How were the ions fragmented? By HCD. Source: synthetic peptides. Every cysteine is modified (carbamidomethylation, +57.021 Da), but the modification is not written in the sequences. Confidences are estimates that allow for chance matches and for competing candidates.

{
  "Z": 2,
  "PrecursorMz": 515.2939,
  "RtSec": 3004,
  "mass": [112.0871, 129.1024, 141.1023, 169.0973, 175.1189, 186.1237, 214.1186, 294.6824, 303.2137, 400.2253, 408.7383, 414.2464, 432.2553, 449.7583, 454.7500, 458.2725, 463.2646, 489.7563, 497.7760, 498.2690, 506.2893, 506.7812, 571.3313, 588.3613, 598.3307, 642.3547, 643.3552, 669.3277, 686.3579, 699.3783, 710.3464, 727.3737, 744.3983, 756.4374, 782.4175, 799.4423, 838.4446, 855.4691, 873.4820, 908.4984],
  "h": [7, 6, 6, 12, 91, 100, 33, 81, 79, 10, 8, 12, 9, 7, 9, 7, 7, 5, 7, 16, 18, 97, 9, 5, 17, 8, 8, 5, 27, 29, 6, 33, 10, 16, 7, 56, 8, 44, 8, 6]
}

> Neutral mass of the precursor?
1028.573 Da, where the mass equals 2 times (m/z − 1.00728).

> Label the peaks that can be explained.
112.0871,immonium R-NH3
175.1189,y1
186.1237,a2
214.1186,b2
294.6824,y4++
303.2137,y2
400.2253,y6-NH3++
408.7383,y6++
414.2464,y3-H2O
432.2553,y3
449.7583,y7-NH3++
458.2725,y7++
506.2893,prec-H2O++
506.7812,prec-NH3++
571.3313,y4-NH3
588.3613,y4
598.3307,b5
686.3579,y5-NH3
699.3783,a6
710.3464,b6-NH3
727.3737,b6
799.4423,y6-NH3
838.4446,b7-NH3
855.4691,b7

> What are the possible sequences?
NVLDREKR
Certainty: near certain, 99%
Close rivals: none